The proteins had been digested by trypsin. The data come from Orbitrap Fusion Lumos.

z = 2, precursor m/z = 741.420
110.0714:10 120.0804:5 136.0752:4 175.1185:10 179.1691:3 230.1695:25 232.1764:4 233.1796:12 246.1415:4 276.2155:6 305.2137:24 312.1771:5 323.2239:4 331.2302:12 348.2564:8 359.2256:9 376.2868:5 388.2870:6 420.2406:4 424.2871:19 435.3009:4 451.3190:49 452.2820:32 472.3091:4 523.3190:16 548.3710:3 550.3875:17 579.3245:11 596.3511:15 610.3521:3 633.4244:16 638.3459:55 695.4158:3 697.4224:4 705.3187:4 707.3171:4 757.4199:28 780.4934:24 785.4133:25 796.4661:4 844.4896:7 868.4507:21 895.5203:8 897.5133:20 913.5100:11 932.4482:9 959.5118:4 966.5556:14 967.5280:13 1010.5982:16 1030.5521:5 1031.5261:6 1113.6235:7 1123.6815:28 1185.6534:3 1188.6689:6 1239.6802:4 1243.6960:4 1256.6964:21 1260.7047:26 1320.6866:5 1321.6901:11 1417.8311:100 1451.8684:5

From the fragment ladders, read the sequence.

Neutral precursor mass: 1480.825 Da, from m/z 741.420 at charge 2+.

We read the y series from the C-terminus, starting from water plus a proton (19.018):
y1 451.3190: +432.3012 = K(+304.21)
y2 550.3875: +99.0685 = V
y3 697.4224: +147.0349 = M(+15.99)
y4 844.4896: +147.0672 = F
y5 959.5118: +115.0222 = D
y6 1030.5521: +71.0403 = A
Subtracting the last y ion from MH+: 451.28 = F with the terminal +304.21

b-ion ladder, read starting at the N-terminus, from a single proton (1.007):
b1 452.2820: +451.2747 = F with the terminal +304.21
b2 523.3190: +71.0370 = A
b3 638.3459: +115.0269 = D
b4 785.4133: +147.0674 = F
b5 932.4482: +147.0349 = M(+15.99)
b6 1031.5261: +99.0779 = V
From: last b ion; to: whole peptide (MH+ - H2O); difference: 432.30 = K(+304.21)

The spectrum matches [TMTpro]-FADFM[Oxidation]VK[TMTpro], whose calculated mass is 1480.825 Da.

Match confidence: 0.99
Ions assigned: 451.3190: y1 +K[TMTpro] | 550.3875: y2 +V | 697.4224: y3 +M[Oxidation] | 844.4896: y4 +F | 959.5118: y5 +D | 1030.5521: y6 +A | 452.2820: b1 +[TMTpro]-F | 523.3190: b2 +A | 638.3459: b3 +D | 785.4133: b4 +F | 932.4482: b5 +M[Oxidation] | 1031.5261: b6 +V | 633.4244: y3-CH4SO | 780.4934: y4-CH4SO | 895.5203: y5-CH4SO | 966.5556: y6-CH4SO | 868.4507: b5-CH4SO | 424.2871: a1 | 610.3521: a3 | 757.4199: a4 | 120.0804: imm(F) | 305.2137: whole tag